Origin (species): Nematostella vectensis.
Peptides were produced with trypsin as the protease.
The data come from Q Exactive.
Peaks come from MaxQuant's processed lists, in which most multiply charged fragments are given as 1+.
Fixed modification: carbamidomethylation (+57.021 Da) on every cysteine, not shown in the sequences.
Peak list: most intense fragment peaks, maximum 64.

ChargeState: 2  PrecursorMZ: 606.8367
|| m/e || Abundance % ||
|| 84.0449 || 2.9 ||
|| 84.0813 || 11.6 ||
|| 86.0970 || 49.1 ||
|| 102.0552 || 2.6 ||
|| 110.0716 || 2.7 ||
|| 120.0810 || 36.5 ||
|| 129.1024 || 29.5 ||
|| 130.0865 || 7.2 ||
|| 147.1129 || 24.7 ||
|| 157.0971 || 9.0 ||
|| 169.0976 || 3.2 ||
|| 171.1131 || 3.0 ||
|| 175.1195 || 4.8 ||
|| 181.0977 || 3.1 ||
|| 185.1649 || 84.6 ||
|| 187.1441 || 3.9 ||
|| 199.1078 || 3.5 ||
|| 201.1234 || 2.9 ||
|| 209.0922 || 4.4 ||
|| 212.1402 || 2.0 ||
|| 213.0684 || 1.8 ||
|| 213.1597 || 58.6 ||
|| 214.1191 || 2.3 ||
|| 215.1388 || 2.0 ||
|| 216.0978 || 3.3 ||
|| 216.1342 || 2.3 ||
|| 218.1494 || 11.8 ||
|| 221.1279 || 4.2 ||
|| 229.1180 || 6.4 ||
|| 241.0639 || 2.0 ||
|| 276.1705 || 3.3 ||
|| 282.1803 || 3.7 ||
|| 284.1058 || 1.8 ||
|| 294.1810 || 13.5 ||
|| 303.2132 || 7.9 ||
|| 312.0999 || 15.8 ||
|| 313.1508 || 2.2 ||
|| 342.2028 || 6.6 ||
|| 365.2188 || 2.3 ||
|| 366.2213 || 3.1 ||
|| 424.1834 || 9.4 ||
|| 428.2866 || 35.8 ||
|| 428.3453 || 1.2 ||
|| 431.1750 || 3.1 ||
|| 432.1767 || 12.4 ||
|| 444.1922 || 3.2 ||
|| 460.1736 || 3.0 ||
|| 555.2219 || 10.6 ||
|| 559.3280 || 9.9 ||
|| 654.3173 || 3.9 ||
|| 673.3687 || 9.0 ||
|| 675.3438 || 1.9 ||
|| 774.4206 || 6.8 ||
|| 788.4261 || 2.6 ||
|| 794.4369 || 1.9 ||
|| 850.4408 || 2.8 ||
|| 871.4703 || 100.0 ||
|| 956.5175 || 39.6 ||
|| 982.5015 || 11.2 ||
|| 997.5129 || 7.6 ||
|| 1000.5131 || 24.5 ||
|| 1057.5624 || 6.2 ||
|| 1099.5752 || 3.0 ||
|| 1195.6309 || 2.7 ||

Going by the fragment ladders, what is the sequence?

A neutral mass of 1211.659 Da follows from the precursor at m/z 606.8367 with charge 2+.

y-ion ladder, read starting at the C-terminus, from H2O plus a proton (19.018):
y1 147.1129: +128.0951 = K
y2 218.1494: +71.0365 = A
y4 428.2866: +210.1372 = a gap that could be L/I + P
y5 559.3280: +131.0414 = M
y6 673.3687: +114.0407 = N
y7 774.4206: +101.0519 = T
y8 871.4703: +97.0497 = P
y9 1000.5131: +129.0428 = E
y10 1099.5752: +99.0621 = V
End of the y ladder to MH+: 113.09 = L/I

b-ion series, N-terminus onward, starting at 1.007 (a proton):
b2 213.1597: +212.1524 = a gap that could be L/I + V
b3 342.2028: +129.0431 = E

These steps get as far as LVEPTNM[210.1372 Da]AK, leaving the gaps open. L = Leu or Ile.

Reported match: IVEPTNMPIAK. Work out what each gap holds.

The gap of 210.1372 is PI, calculated 210.137.
Its calculated mass is 1211.658 Da, and the precursor gives 1211.659.

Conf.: very high
What each peak is: 147.11 (y1+ +K), 218.15 (y2+ +A), 428.29 (y4+ +PI), 559.33 (y5+ +M), 673.37 (y6+ +N), 774.42 (y7+ +T), 871.47 (y8+ +P), 1000.51 (y9+ +E), 1099.58 (y10+ +V), 213.16 (b2+ +IV), 342.20 (b3+ +E), 129.10 (y1-H2O+), 130.09 (y1-NH3+), 201.12 (y2-NH3+), 982.50 (y9-H2O+), 185.16 (a2+), 171.11 (int(PT-CO)), 181.10 (int(PT-H2O)), 199.11 (int(PT)), 216.10 (int(TN)), 229.12 (int(VE)), 282.18 (int(PIA)), 313.15 (int(PTN)), 444.19 (int(PTNM)), 84.04 (immonium E-H2O), 84.08 (immonium K-NH3), 86.10 (immonium L/I), 102.06 (immonium E)